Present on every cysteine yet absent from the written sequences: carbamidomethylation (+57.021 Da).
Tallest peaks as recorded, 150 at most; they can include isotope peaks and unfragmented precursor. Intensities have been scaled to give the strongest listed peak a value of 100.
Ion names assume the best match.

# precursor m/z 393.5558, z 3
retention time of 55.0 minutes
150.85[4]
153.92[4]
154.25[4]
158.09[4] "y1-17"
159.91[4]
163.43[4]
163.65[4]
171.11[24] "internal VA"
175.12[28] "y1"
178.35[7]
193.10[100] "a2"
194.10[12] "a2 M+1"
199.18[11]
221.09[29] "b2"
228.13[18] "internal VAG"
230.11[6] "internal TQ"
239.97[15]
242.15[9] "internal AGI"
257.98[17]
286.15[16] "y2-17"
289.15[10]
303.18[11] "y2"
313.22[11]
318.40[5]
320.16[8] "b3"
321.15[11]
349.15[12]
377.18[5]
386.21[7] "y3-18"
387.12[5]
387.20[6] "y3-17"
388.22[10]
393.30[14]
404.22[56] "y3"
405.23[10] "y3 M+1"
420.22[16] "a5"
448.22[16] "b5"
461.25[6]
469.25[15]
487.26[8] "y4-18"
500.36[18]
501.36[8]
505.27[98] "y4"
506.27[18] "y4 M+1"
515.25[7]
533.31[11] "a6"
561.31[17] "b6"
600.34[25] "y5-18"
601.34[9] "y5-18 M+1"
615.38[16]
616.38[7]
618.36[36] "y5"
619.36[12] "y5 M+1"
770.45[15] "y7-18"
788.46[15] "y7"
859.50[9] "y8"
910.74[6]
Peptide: GYVAGILTTQR
Certainty: 0.99
Molecular formula: C52H87N15O16; Cleavages seen: 9 of 10; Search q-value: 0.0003; Measured neutral mass: 1177.646 Da; Residues the ladder does not order: G1-Y2

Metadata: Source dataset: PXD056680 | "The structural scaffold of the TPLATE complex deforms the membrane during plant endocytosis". Organism: Arabidopsis thaliana. Digested with trypsin.